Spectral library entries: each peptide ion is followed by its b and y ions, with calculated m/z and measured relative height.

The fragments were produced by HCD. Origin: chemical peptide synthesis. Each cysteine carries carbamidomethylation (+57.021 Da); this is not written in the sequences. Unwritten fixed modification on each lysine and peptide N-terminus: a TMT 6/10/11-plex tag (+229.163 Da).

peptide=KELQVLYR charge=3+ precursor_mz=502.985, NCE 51
* 358.739 -> 100 = b2++
* 175.119 -> 88 = y1
* 415.281 -> 47 = b3++
* 479.310 -> 38 = b4++
* 294.218 -> 13 = b1++
* 716.471 -> 12 = b2
* 338.182 -> 11 = y2
* 451.266 -> 10 = y3
* 791.477 -> 9 = y6
* 550.335 -> 8 = y4
* 829.555 -> 8 = b3
* 678.393 -> 6 = y5
* 587.428 -> 5 = b1
* 957.613 -> 4 = b4
* 920.520 -> 3 = y7

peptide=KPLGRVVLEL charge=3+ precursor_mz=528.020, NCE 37
* 294.218 -> 100 = b1++
* 995.625 -> 83 = y9
* 399.286 -> 21 = b3++
* 604.916 -> 19 = b7++
* 725.979 -> 17 = b9++
* 587.428 -> 15 = b1
* 661.458 -> 14 = b8++
* 261.145 -> 11 = y2
* 427.797 -> 9 = b4++
* 505.847 -> 9 = b5++
* 785.488 -> 9 = y7
* 449.790 -> 7 = y8++
* 555.382 -> 6 = b6++
* 898.572 -> 6 = y8
* 728.466 -> 4 = y6
* 342.744 -> 2 = b2++

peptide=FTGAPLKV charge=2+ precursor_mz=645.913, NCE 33
* 685.481 -> 100 = y4
* 587.373 -> 97 = b7++
* 606.345 -> 90 = b4
* 377.239 -> 72 = b1
* 914.587 -> 43 = y7
* 478.286 -> 36 = b2
* 813.540 -> 30 = y6
* 535.308 -> 25 = b3
* 475.344 -> 22 = y2
* 756.518 -> 12 = y5
* 816.482 -> 9 = b6
* 588.428 -> 4 = y3
* 343.244 -> 2 = y4++
* 703.398 -> 2 = b5

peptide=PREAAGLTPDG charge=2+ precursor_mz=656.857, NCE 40
* 288.119 -> 100 = y3
* 811.462 -> 43 = b6
* 406.235 -> 38 = b6++
* 462.777 -> 26 = b7++
* 924.546 -> 25 = b7
* 513.301 -> 14 = b8++
* 1025.594 -> 14 = b8
* 191.066 -> 9 = y2
* 389.167 -> 9 = y4
* 619.341 -> 8 = b10++
* 754.441 -> 6 = b5
* 377.724 -> 5 = b5++
* 612.367 -> 5 = b3
* 483.324 -> 4 = b2
* 683.404 -> 3 = b4
* 561.827 -> 2 = b9++

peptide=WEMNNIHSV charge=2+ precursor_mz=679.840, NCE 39
* 904.418 -> 100 = b5
* 790.376 -> 46 = b4
* 545.292 -> 28 = b2
* 1017.503 -> 26 = b6
* 342.177 -> 20 = y3
* 676.333 -> 19 = b3
* 416.250 -> 10 = b1
* 577.784 -> 4 = b7++
* 205.118 -> 3 = y2
* 621.300 -> 3 = b8++